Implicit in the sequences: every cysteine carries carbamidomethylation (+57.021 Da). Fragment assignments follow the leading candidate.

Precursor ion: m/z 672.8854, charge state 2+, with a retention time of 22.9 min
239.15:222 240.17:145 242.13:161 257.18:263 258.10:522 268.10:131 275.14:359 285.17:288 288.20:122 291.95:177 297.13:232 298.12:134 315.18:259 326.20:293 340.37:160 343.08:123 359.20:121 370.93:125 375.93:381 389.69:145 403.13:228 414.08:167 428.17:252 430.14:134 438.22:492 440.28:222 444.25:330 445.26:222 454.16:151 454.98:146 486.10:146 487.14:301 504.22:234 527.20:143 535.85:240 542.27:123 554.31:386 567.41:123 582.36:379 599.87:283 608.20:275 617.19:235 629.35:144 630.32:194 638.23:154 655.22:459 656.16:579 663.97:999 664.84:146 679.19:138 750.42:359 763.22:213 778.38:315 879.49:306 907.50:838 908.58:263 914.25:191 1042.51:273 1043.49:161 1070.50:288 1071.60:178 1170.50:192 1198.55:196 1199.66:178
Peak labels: {"y2": 275.14, "y3": 438.22, "y6": 763.22, "b2": 285.17, "b5": 582.36, "b6^2": 340.37, "b7": 778.38, "b8": 907.50, "b9": 1070.50, "b10": 1198.55, "y2-17": 258.10, "b2-17": 268.10, "a2 or y2-18": 257.18, "prec-18^2": 663.97, "b8 iso1": 908.58, "b9 iso1": 1071.60, "b10 iso1": 1199.66}
First choice: RKPSLPVEYQK (99%)
Chemical formula: C61H101N17O17
Theoretical neutral mass: 1343.7561 Da
Protein match: Uncharacterized protein YxeG (yxeG, P54946)
Neutral mass: 1343.756 Da
Residues the ladder does not order: R1-K2, P3-L5

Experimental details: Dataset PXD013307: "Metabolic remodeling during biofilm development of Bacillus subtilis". Sample organism: Bacillus subtilis subsp. subtilis NCIB 3610 = ATCC 6051 = DSM 10. Sample conditions: strain: NCIB 3610; material: pellicle biofilm cells; time: 28 h. The enzyme used for digestion was trypsin. Ion dissociation was performed by HCD. The fragment scans are low resolution (about ±0.5 m/z).